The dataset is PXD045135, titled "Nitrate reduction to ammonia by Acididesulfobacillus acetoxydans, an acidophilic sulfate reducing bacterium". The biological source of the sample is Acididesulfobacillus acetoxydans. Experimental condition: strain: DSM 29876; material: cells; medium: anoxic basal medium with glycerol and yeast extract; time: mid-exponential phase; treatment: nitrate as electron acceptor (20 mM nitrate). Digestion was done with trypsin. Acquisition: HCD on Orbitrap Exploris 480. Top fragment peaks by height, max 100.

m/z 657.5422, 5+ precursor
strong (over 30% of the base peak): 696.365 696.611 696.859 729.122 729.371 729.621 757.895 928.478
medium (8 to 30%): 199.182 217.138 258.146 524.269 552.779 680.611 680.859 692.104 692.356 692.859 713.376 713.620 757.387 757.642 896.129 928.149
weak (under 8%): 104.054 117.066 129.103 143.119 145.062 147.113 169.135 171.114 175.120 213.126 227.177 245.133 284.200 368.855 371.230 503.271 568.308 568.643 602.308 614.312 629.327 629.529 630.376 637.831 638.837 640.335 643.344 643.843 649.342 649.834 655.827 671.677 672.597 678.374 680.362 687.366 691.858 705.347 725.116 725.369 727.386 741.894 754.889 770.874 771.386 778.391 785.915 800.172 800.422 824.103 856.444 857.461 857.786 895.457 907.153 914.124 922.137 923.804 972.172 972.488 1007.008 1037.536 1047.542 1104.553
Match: SGIIMPDTAKEKPQEGEVVAVGPGKM[+15.9949]EKGER
Posterior probability: 0.90
Molecular formula: C139H235N39O48S2; Calculated monoisotopic mass: 3282.6588 Da; Cleavages seen: 13 of 30; From protein: Co-chaperonin GroES (groES, A0A8S0XB40); Residues: 23-53; Protein's organism: Acididesulfobacillus acetoxydans; Residues whose order the peaks leave open: S1-G2, P6-D7, T8-K10, E11-K12, P13-V18, P23-E30
Ions assigned:
imm M 104.054
a2 117.066
b2 145.062
y1 175.120
b3 258.146
y10+++ 368.855
b4 371.230
y9++ 524.269
y10++ 552.779
y11++ 602.308
y12-NH3++ 629.327
y12++ 637.831
y19+++ 671.677
y13++ 687.366
b21+++ 727.386
y21+++ 757.387
y24+++ 857.461
y26+++ 928.149
y26+++ isotope 928.478
y19++ 1007.008
y9 1047.542
y10 1104.553